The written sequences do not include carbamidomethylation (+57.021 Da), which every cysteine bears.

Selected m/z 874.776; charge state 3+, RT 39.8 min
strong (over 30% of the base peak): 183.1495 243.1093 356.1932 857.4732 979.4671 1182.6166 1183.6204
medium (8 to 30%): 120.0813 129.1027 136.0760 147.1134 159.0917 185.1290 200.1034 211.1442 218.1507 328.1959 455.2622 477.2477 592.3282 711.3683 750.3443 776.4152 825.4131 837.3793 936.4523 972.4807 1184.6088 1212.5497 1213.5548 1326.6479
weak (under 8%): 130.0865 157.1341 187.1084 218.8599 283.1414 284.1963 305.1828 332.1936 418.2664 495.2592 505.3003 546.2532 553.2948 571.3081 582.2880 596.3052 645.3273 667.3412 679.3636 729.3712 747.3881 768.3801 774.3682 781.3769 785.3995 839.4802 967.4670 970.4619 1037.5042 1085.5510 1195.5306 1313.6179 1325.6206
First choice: [Carbamyl]-AQLVPLPPSTYVEFTVSGTDCVAK
Match confidence: probable, 85%
Chemical formula: C117H184N28O38S
Monoisotopic mass: 2621.3047 Da
Share of listed intensity explained: 50%
Bond coverage: 12 of 23
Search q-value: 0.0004
Protein's organism: Homo sapiens
Measured neutral mass: 2621.306 Da
Residues whose order the peaks leave open: A1-Q2, P5-L6, P7-V12, E13-F14, G18-D20, C21-V22
Ion assignments: {"120.08": "immonium F", "129.10": "y1-H2O", "130.09": "y1-NH3", "136.08": "immonium Y", "147.11": "y1", "183.15": "internal PL-CO", "187.11": "internal VS", "211.14": "internal PL", "218.15": "y2", "243.11": "b2", "328.20": "a3", "356.19": "b3", "455.26": "b4", "477.25": "y4", "546.25": "internal PPSTY", "645.33": "internal PPSTYV", "750.34": "y7", "837.38": "y8", "936.45": "y9", "970.46": "y18-H2O 2+", "979.47": "y18 2+", "1037.50": "y10", "1313.62": "y12"}

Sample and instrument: Origin (species): Homo sapiens. Protein cleavage by trypsin. Peptides were fragmented with HCD and the spectra were recorded on Q Exactive HF.